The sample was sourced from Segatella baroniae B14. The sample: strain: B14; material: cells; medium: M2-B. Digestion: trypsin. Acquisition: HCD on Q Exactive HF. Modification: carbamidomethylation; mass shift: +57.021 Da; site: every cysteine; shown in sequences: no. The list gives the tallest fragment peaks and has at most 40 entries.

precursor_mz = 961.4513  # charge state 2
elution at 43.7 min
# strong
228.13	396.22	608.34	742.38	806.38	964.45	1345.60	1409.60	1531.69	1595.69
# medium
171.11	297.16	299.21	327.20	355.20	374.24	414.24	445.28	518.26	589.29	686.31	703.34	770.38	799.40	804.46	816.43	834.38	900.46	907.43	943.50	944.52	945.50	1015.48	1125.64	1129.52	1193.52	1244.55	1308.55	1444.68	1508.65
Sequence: VAGVSVTS(fo)NDGTPGGATTM(ox)R
Confidence: medium
Other contenders: VAGVSVTS(fo)NDGTP(ox)GGATTMR, very low
Too few site-determining ions to place the modification firmly.
Fragment assignments (top candidate): y(8) 806.38 | y(9) 907.43 | y(10) 964.45 | y(12) 1193.52 | y(13) 1308.55 | y(14) 1409.60 | y(15) 1508.65 | y(16) 1595.69 | b(2) 171.11 | b(3) 228.13 | b(4) 327.20 | b(5) 414.24 | b(11) 1015.48 | y(8)-CH4SO 742.38 | y(10)-CH4SO 900.46 | y(12)-CH4SO 1129.52 | y(13)-CH4SO 1244.55 | y(14)-CH4SO 1345.60 | y(16)-CH4SO 1531.69 | b(5)-H2O 396.22 | a(4) 299.21